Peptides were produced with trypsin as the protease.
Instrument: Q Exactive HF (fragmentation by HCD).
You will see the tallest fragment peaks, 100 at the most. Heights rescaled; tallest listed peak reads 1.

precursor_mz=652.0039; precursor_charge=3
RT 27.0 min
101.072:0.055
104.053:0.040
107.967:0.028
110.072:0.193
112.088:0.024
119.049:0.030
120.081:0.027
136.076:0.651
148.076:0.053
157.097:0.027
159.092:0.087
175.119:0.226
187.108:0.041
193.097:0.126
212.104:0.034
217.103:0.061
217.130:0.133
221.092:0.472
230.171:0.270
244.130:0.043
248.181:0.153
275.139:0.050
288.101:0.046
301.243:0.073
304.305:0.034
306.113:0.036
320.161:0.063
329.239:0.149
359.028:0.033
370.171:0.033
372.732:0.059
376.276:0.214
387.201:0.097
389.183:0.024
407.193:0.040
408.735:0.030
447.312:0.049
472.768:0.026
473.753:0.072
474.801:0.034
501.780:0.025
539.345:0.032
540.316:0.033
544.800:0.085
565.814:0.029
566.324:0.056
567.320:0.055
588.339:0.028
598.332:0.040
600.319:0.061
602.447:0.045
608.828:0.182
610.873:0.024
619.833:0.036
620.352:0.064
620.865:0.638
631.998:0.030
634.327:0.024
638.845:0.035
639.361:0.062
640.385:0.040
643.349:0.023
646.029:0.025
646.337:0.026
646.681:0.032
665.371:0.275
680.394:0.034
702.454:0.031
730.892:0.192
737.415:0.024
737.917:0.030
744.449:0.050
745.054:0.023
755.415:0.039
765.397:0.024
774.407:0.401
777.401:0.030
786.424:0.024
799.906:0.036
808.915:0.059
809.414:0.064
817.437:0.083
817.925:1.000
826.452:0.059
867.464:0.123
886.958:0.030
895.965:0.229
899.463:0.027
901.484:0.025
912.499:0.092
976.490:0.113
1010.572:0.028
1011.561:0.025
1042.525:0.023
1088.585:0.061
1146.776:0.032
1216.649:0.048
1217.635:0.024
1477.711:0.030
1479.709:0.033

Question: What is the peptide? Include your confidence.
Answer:
1) YGVSSMIQSQEK[TMT6plex]PDR - 99%

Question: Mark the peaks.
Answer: 175.12 y1 | 387.20 y3 | 372.73 y4++ | 1088.59 y7 | 544.80 y7++ | 1216.65 y8 | 608.83 y8++ | 665.37 y9++ | 730.89 y10++ | 774.41 y11++ | 817.93 y12++ | 867.46 y13++ | 895.97 y14++ | 221.09 b2 | 320.16 b3 | 407.19 b4 | 370.17 y3-NH3 | 600.32 y8-NH3++ | 765.40 y11-H2O++ | 808.92 y12-H2O++ | 809.41 y12-NH3++ | 886.96 y14-H2O++ | 389.18 b4-H2O | 193.10 a2 | 157.10 internal GV | 187.11 internal VS | 244.13 internal GVS | 288.10 internal SSM-H2O | 306.11 internal SSM | 101.07 Imm-Q | 104.05 Imm-M | 112.09 Imm-R-NH3 | 136.08 Imm-Y | 230.17 cleaved tag